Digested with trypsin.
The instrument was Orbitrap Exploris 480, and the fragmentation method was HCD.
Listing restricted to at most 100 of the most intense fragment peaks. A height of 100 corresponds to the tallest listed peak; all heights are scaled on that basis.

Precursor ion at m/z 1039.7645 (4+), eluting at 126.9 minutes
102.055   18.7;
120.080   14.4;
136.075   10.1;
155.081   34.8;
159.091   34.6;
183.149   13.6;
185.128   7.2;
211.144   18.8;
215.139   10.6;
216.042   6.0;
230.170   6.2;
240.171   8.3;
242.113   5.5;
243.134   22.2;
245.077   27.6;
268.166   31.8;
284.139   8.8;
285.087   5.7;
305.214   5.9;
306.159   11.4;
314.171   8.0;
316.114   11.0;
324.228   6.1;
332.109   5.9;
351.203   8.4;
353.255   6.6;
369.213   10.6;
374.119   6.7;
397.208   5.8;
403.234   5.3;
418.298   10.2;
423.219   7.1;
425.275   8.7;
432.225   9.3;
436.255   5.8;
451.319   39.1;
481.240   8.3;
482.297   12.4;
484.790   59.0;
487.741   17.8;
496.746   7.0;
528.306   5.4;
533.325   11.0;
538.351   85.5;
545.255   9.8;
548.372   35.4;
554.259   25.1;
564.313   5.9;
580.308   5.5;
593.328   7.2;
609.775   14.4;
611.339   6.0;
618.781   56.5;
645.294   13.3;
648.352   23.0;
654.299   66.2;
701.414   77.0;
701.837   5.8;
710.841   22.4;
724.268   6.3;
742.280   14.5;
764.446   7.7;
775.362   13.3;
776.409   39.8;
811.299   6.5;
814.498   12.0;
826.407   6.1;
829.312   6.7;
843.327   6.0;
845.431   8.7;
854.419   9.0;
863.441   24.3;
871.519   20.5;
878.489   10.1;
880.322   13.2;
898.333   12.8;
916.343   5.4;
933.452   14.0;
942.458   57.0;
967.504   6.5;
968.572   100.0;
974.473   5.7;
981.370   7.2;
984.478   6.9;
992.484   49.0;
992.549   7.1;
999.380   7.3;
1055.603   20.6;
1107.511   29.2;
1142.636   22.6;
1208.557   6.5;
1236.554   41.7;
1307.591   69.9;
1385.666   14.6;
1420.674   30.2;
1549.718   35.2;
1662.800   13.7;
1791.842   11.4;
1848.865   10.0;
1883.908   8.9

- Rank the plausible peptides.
  * (tmtpro)-LDDQSEDEALELEGPLITPGSGSIY(ph)SSPGLYSK(tmtpro) (98%)

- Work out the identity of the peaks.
  451.319 -> y1+, 538.351 -> y2+, 701.414 -> y3+, 814.498 -> y4+, 871.519 -> y5+, 968.572 -> y6+, 484.790 -> y6++, 1055.603 -> y7+, 528.306 -> y7++, 1142.636 -> y8+, 1385.666 -> y9+, 1883.908 -> y15+, 942.458 -> y15++, 418.298 -> b1+, 533.325 -> b2+, 648.352 -> b3+, 776.409 -> b4+, 863.441 -> b5+, 992.484 -> b6+, 1107.511 -> b7+, 1236.554 -> b8+, 1307.591 -> b9+, 1420.674 -> b10+, 1549.718 -> b11+, 1662.800 -> b12+, 1791.842 -> b13+, 1848.865 -> b14+, 933.452 -> y15-H2O++, 845.431 -> b5-H2O+, 974.473 -> b6-H2O+, 1208.557 -> a8+, 155.081 -> GP internal, 183.149 -> PL-CO internal, 185.128 -> AL internal, 211.144 -> PL internal, 215.139 -> IT internal, 242.113 -> PGS internal, 243.134 -> LE internal, 245.077 -> ED internal, 268.166 -> GPL internal, 314.171 -> EAL internal, 316.114 -> DEA internal, 324.228 -> PLI internal, 332.109 -> SED internal, 369.213 -> ITPG internal, 374.119 -> EDE internal, 397.208 -> LEGP internal, 425.275 -> PLIT internal, 102.055 -> Imm-E, 136.075 -> Imm-Y, 216.042 -> Imm-Y(ph), 305.214 -> intact tag

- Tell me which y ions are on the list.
  y1, y2, y3, y4, y5, y6, y7, y8, y9 and y15.

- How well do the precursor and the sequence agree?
  Theoretical m/z 1039.7653; mass error -0.8 ppm.

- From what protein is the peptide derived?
  Fermitin family homolog 2 (FERMT2, Q96AC1), residues 155 to 187.

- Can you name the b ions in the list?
  b1, b2, b3, b4, b5, b6, b7, b8, b9, b10, b11, b12, b13 and b14.